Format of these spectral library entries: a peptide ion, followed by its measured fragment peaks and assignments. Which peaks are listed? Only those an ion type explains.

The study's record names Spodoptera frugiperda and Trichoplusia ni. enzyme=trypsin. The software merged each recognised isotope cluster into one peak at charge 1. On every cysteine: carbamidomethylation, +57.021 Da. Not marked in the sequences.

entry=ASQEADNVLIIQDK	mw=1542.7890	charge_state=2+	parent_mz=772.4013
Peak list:
(129.102, 34) y1-H2O+
(130.086, 16) y1-NH3+
(131.082, 12) a2+
(141.066, 15) b2-H2O+
(147.113, 36) y1+
(159.077, 14) b2+
(198.087, 13) SQ-H2O internal
(216.098, 28) SQ internal
(227.176, 13) LI internal
(242.150, 12) IQ internal
(244.093, 13) QD internal
(258.109, 26) QE internal
(262.140, 52) y2+
(269.125, 19) b3-H2O+
(329.146, 23) QEA internal
(357.176, 14) IQD internal
(372.188, 38) y3-H2O+
(373.172, 47) y3-NH3+
(390.198, 45) y3+
(416.177, 15) b4+
(442.234, 17) DNVL internal
(503.283, 100) y4+
(616.367, 43) y5+
(729.452, 53) y6+
(942.567, 14) y8+
(1057.592, 21) y9+
(1128.629, 28) y10+
(1257.676, 15) y11+
Conf.: 99%

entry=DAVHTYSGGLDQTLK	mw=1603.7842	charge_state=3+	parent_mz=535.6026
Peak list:
(110.072, 78) Imm-H
(129.102, 43) y1-H2O+
(130.086, 30) y1-NH3+
(136.076, 53) Imm-Y
(147.113, 56) y1+
(159.076, 56) a2+
(187.071, 23) b2+
(201.123, 20) LD-CO internal
(215.139, 12) TL internal
(229.118, 11) LD internal
(237.136, 26) VH internal
(239.114, 20) HT internal
(244.093, 26) DQ internal
(260.197, 29) y2+
(327.130, 25) DQT-H2O internal
(345.141, 23) DQT internal
(361.244, 26) y3+
(423.197, 28) b4+
(471.292, 12) y4-H2O+
(489.303, 24) y4+
(506.236, 23) b5-H2O+
(524.245, 31) b5+
(604.331, 100) y5+
(669.299, 18) b6-H2O+
(717.416, 20) y6+
(870.367, 12) b9-H2O+
(888.383, 29) b9+
Conf.: 99%